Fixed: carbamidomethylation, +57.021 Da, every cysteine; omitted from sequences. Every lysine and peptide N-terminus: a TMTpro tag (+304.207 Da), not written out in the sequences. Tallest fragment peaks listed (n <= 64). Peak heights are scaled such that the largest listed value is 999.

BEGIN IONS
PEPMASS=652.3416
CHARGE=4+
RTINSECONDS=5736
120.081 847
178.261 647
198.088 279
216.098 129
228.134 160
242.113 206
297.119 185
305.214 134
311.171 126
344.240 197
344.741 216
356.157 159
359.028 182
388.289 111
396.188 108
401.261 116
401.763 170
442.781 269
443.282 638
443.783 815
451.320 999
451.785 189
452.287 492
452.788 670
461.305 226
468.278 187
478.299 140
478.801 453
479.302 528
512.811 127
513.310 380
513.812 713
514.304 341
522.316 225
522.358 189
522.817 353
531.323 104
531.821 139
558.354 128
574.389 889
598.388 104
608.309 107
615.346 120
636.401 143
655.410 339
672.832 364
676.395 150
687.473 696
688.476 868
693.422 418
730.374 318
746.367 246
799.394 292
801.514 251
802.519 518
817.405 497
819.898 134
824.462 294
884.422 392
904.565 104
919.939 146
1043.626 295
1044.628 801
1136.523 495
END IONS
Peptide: INCLEGSHEFFEAIGFK (confidence 90%)
Precursor error: -4.7 ppm
From protein: UBX domain-containing protein 6 (Ubxn6, Q99PL6)
Species: Mus musculus
Observed mass: 2605.337 Da
Annotated peaks: 120.08 [imm. F], 305.21 [whole tag], 451.32 [y1], 598.39 [y2], 608.31 [b8++], 655.41 [y3], 672.83 [b9++], 746.37 [b10++], 819.90 [b11++], 884.42 [b12++], 919.94 [b13++]
Likely interfering peptide: YFDSFGDLSSASAIM(ox)GNAK/4 at m/z 652.08, with 522.36 [y2], 615.35 [b2], 636.40 [y3], 693.42 [y4], 730.37 [b3], 817.41 [b4], 1136.52 [b7]

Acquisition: Organism: Mus musculus. Proteins were proteolysed with trypsin. Acquisition: HCD on Orbitrap Fusion Lumos.